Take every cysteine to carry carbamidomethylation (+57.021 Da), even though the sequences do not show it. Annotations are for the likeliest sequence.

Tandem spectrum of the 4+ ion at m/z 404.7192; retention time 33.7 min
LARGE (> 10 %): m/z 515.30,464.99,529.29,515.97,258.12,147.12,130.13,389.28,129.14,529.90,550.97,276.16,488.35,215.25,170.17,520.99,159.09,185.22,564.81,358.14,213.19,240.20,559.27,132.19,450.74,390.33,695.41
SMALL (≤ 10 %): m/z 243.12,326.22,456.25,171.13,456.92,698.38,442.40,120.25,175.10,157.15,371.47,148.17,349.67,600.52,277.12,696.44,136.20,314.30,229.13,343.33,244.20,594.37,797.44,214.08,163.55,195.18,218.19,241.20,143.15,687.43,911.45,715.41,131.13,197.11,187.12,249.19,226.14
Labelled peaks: y(1) +K 147.12 | y(2) +E 276.16 | y(3) +L 389.28 | y(3)++ 195.18 | y(4) +V 488.35 | b(2) +WR 343.33 | b(5)++ +TDR 358.14 | b(7)++ +VN 464.99 | b(9)++ +EA 564.81 | y(1)-H2O 129.14 | y(1)-NH3 130.13 | y(2)-H2O 258.12 | b(2)-NH3 326.22 | b(5)-NH3 698.38 | b(6)-NH3 797.44 | b(7)-NH3 911.45 | y(9)++ or b(8)++ 529.29 | b(4) or y(5) 559.27 | immonium W 159.09 | y(3) 13C 390.33
Assignment: WRTDRVNEAVLEK
Confidence: very strong, 99%
Elemental formula: C70H114N22O22; Theoretical neutral mass: 1614.8478 Da; Precursor error: -0.1 ppm; Share of listed intensity explained: 52%; Cleavages seen: 7 of 12; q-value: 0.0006; Order not shown by the fragments: W1-R2, T3-R5, V6-N7, E8-A9

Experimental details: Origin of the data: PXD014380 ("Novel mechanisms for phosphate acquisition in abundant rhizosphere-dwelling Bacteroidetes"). The specimen is from Flavobacterium sp. 316. Sample details: strain: DSM2064 (UW101); treatment: phosphate deplete; dose: 50 µM KH2PO4; medium: Minimal A medium with glucose. Protein digestion was performed with trypsin. Measurements were performed with Orbitrap Fusion ETD as the instrument. Fragments were measured at unit resolution, so match them within 0.5 m/z.